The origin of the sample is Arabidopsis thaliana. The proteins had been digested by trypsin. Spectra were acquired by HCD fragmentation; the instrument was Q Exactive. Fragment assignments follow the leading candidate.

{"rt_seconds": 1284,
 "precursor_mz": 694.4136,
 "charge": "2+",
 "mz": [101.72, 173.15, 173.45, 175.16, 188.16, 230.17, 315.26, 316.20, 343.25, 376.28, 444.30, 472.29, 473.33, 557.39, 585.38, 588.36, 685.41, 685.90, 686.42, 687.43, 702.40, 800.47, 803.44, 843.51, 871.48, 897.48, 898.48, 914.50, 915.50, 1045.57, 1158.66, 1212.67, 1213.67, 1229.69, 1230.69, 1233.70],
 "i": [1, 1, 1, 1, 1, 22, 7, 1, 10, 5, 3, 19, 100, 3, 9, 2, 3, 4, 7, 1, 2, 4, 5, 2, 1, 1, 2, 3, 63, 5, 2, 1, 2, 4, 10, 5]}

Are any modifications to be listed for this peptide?
Yes, the peptide has a TMT 6/10/11-plex tag on the N-terminus and a TMT 6/10/11-plex tag on K8.

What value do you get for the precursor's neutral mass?
1386.813 Da, from (m/z − 1.00728) × 2.

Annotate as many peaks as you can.
376.28 [y1 +K(+229.16)]; 473.33 [y2 +P]; 588.36 [y3 +D]; 702.40 [y4 +N]; 803.44 [y5 +T]; 1045.57 [y7 +EI]; 343.25 [b1 +(+229.16)-I]; 472.29 [b2 +E]; 585.38 [b3 +I]; 686.42 [b4 +T]; 800.47 [b5 +N]; 915.50 [b6 +D]; 897.48 [b6-H2O]; 315.26 [a1]; 444.30 [a2]; 557.39 [a3]; 685.41 [precursor-H2O^2]; 685.90 [precursor-NH3^2]; 230.17 [tag ion]

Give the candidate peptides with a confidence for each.
(+229.16)-IEITNDPK(+229.16)
Confidence in the match: 99%
Could also be: nothing close

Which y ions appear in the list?
y1, y2, y3, y4, y5 and y7.

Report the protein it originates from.
Ornithine transcarbamylase, chloroplastic (OTC, O50039), residues 274 to 281; it is shared, with other genes numbering 2.

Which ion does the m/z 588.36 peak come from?
Assignment for m/z 588.36: y3, i.e. the last 3 residues (DPK), charge 1+.